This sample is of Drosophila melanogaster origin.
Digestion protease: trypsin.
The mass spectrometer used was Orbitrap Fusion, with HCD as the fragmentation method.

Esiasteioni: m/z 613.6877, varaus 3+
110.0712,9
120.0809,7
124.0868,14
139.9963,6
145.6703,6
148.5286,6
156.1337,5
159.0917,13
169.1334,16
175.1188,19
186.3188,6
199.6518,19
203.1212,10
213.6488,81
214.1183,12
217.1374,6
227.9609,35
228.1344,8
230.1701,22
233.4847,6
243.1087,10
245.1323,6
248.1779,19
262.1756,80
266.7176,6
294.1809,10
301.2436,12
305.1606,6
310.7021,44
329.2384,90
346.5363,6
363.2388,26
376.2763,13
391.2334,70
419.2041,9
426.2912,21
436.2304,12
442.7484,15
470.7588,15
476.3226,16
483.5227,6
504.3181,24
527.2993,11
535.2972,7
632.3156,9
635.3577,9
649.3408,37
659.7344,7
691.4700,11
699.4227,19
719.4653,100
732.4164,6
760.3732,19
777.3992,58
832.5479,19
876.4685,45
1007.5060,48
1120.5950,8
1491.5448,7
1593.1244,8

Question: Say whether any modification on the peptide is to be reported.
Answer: Yes, specifically a TMT 6/10/11-plex tag on the N-terminus.

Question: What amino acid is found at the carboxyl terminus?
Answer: Arginine (R)

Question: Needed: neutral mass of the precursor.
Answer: 1838.041 Da, i.e. (m/z − 1.00728) × 3.

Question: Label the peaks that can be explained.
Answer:
mz,ion
175.12,y1 +R
436.23,y3 +NF
535.30,y4 +V
649.34,y5 +N
777.40,y6 +Q
876.47,y7 +V
1007.51,y8 +M
1120.60,y9 +I
329.24,b1 +(+229.16)-V
426.29,b2 +P
719.47,b5 +PPV
832.55,b6 +I
305.16,y2-NH3
419.20,y3-NH3
632.32,y5-NH3
760.37,y6-NH3
301.24,a1
691.47,a5
214.12,NV internal
217.14,IM-CO internal
228.13,VQ internal
243.11,QN internal
245.13,IM internal
294.18,PPV internal
391.23,PPPV internal
504.32,PPPVI internal
635.36,PPPVIM internal
120.08,immonium F
230.17,tag ion

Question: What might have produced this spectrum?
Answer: (+229.16)-VPPPVIMVQNVNFR
Certainty: secure